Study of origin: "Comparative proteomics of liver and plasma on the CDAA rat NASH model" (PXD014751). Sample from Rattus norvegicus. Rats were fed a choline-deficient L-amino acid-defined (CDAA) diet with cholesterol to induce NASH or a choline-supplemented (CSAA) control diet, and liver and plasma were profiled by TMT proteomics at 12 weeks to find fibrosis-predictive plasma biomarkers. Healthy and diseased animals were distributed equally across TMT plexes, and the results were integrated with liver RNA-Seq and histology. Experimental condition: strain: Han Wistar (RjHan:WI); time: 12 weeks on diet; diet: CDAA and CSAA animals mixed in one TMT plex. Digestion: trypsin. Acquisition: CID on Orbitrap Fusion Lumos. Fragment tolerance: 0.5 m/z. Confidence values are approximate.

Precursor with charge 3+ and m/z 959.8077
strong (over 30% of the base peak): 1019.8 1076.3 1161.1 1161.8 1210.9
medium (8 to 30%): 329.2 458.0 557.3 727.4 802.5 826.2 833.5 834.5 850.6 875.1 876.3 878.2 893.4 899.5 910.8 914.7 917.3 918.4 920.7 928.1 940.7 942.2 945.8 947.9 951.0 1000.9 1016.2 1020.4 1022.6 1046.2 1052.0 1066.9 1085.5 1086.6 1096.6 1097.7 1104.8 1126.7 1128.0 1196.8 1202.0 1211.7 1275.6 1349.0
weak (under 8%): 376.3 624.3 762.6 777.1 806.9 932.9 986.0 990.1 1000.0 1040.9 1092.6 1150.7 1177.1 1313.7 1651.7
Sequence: (tmt)-VFQPTPC(cam)SEEFVTTNALGLVEFY (good)
Modifications: a TMT 6/10/11-plex tag on the N-terminus and carbamidomethylation on C7
Chemical formula: C130[13C]4H198N27[15N]O40S
Calculated mass: 2876.4145 Da
Precursor mass error: -4.6 ppm
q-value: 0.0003
Source protein: Bile acid-CoA:amino acid N-acyltransferase (Baat, Q63276)
Protein's organism: Rattus norvegicus
Observed mass: 2876.401 Da
Residues whose order the peaks leave open: V1-T5, C7-E9, E10-V12, T14-A16, E21-F22
Labelled peaks: y2 or b1 329.2 | y3 458.0 | y4 557.3 | y6 727.4 | b5 802.5 | b12^2 826.2 | b13^2 876.3 | y8-H2O 893.4 | b6 899.5 | b16^2 1019.8 | b17^2 1076.3 | b18^2 1104.8 | y10 1126.7 | b19^2 1161.1 | b20^2 1210.9 | b9 1275.6 | b22^2 1349.0